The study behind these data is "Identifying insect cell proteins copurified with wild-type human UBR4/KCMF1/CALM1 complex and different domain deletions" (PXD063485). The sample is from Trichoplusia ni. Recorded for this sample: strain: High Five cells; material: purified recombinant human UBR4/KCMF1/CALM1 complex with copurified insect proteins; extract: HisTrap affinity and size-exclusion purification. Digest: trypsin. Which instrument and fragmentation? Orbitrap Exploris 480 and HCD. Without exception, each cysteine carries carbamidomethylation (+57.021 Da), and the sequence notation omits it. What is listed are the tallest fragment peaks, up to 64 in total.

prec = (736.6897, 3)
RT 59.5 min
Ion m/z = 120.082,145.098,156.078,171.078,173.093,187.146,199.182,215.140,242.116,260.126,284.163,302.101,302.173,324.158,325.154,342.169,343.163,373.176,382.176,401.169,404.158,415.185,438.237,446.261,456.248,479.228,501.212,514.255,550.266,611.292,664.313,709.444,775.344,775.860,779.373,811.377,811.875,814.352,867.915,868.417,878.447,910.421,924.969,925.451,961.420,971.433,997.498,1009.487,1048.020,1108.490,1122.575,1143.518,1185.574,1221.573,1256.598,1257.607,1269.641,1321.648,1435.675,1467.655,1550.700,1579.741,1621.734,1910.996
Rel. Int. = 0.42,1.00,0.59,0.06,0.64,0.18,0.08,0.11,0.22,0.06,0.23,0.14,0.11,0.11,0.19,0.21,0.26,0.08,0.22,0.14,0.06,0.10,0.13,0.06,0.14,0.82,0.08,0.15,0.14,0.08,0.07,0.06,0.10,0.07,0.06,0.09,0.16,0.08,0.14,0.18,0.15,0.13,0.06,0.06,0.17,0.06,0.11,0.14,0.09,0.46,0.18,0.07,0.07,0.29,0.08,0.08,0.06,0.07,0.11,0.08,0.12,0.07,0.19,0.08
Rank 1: no peptide assigned
Precursor neutral mass: 2207.047 Da